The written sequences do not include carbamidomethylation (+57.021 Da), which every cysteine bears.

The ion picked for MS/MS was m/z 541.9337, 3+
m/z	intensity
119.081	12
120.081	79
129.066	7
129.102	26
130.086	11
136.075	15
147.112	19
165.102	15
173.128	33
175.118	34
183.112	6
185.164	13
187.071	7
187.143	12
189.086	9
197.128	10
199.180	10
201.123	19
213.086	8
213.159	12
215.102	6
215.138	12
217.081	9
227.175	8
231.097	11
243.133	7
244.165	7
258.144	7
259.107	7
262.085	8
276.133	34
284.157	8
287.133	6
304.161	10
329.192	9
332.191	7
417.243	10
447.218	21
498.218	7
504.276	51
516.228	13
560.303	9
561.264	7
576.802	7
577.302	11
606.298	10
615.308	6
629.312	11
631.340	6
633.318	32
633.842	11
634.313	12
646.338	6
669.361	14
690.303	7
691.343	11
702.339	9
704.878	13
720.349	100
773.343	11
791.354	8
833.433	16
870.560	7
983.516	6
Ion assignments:
y1	175.118
y2	304.161
y3	417.243
y4	504.276
y5	633.318
y6	720.349
y7	833.433
b2	276.133
b5	561.264
b6	690.303
b7	791.354
y2-17	287.133
y5-18	615.308
y6-18	702.339
b2-17	259.107
b7-18	773.343
internal-LS-28	173.128
internal-LS-18	183.112
internal-DA	187.071
internal-TL-28	187.143
internal-SE-28	189.086
internal-TL-18	197.128
internal-LS	201.123
internal-ET-18	213.086
internal-VD	215.102
internal-TL	215.138
internal-SE	217.081
internal-ET	231.097
internal-LE	243.133
imm. F	120.081
Leading candidate: FQVDAETLSESLER
Est. probability: 99%
Modifications: none
Elemental formula: C69H110N18O27
Monoisotopic mass: 1622.7788 Da
Bonds covered: 10 of 13
Precursor neutral mass: 1622.779 Da

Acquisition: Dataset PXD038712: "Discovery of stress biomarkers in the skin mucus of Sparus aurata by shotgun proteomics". The sample material stems from Sparus aurata. Sample details: material: skin mucus; treatment: hypoxia. The protease used was trypsin. Instrument of acquisition: Q Exactive.